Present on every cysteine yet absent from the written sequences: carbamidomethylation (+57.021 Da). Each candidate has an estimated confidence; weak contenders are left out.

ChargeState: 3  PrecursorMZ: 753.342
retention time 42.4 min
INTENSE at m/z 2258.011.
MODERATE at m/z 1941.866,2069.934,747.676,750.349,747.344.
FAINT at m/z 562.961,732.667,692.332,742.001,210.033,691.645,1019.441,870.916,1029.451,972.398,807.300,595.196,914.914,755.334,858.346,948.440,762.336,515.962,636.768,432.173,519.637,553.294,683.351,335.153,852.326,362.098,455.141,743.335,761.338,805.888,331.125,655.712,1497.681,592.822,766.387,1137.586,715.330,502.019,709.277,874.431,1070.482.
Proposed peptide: TSQN[+0.9840]SELNN[+0.9840]MQDLVEDYKK (0.50); else TSQ[+0.9840]NSELNN[+0.9840]MQDLVEDYKK (0.15); else TSQN[+0.9840]SELN[+0.9840]NMQDLVEDYKK (0.15)
Observed mass: 2257.004 Da
Assigned peaks, assuming the first:
* 553.294 = y4
* 1137.586 = y9
* 692.332 = y11++ +N[+0.9840]M
* 1497.681 = y12 +N
* 805.888 = y13++ +L
* 1941.866 = y16 +N[+0.9840]SE
* 2069.934 = y17 +Q
* 432.173 = b4
* 761.338 = b7 +SEL
* 1070.482 = y18-NH3++
* 743.335 = b7-H2O
* 858.346 = b8-NH3
* 972.398 = b9-H2O
* 747.344 = p-H2O+++
* 747.676 = p-NH3+++
* 2258.011 = p
* 331.125 = internal SQN[+0.9840]

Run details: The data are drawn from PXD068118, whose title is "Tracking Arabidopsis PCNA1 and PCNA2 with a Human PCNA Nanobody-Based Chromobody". The biological source of the sample is Arabidopsis thaliana. Conditions of this sample: material: flower buds; treatment: pull-down with RFP-Trap; extract: formaldehyde cross-linked RFP-Trap immunoprecipitate. Proteins were digested with trypsin. Which instrument? timsTOF Pro 2.